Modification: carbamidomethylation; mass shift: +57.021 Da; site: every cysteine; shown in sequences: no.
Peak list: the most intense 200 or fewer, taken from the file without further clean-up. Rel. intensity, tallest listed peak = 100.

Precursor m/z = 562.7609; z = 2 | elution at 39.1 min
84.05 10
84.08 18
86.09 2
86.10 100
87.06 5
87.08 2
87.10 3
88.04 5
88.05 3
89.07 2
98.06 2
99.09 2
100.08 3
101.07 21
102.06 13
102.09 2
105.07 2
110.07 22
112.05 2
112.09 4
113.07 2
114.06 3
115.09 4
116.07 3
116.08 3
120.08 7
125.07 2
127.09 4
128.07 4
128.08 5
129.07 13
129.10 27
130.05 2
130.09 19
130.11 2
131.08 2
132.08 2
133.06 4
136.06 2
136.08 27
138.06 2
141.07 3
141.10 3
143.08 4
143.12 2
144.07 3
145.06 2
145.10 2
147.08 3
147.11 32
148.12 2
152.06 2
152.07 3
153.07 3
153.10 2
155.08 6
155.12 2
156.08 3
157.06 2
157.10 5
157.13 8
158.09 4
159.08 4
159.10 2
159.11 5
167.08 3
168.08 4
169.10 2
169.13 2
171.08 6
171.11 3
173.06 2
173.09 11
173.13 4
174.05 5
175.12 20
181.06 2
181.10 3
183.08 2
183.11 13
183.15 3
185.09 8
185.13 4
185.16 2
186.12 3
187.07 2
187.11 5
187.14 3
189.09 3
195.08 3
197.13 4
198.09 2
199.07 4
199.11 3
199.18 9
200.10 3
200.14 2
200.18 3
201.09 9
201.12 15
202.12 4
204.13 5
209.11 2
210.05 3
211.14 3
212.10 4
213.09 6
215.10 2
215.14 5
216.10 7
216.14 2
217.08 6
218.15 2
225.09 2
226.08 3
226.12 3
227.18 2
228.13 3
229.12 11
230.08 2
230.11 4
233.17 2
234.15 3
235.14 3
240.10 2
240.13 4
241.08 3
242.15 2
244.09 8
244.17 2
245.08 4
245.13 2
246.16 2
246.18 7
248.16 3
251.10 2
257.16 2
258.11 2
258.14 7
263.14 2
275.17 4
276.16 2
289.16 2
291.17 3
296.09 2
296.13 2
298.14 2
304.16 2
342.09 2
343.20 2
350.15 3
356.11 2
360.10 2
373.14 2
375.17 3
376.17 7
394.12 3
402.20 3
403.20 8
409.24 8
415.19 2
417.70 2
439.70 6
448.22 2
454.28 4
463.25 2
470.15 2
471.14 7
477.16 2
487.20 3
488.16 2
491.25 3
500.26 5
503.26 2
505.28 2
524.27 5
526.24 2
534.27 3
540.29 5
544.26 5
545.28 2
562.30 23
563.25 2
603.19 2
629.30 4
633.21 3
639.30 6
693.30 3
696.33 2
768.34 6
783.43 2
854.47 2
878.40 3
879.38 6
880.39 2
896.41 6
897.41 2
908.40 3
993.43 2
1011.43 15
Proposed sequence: IDQEDDYVK
Assignment confidence: confident, 99%
Runners-up: n/a
Modified residues: none
Chemical formula: C48H73N11O20
Monoisotopic mass: 1123.5033 Da
Mass error: +3.5 ppm
Explained intensity: 39%
Annotated peaks: 84.05 (immonium E-H2O), 84.08 (immonium K-NH3), 86.10 (immonium L/I), 87.10 (immonium L/I 13C), 88.04 (immonium D), 101.07 (immonium Q), 102.06 (immonium E), 129.10 (y1-H2O+), 130.09 (y1-NH3+), 130.11 (y1-H2O+ 13C), 136.08 (immonium Y), 147.11 (y1+), 148.12 (y1+ 13C), 201.12 (a2+), 229.12 (b2+), 246.18 (y2+), 342.09 (EDD-H2O internal), 360.10 (EDD internal), 373.14 (DQE internal), 394.12 (DDY internal), 409.24 (y3+), 439.70 (y7-H2O++), 488.16 (DQED internal), 524.27 (y4+), 639.30 (y5+), 768.34 (y6+), 878.40 (y7-H2O+), 879.38 (y7-NH3+), 896.41 (y7+), 897.41 (y7+ 13C), 993.43 (y8-H2O+), 1011.43 (y8+)

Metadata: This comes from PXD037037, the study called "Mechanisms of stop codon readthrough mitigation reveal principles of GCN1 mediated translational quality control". Species in the dataset: Caenorhabditis elegans and Homo sapiens. The digest was prepared with trypsin. Instrument: Q Exactive HF (fragmentation by HCD).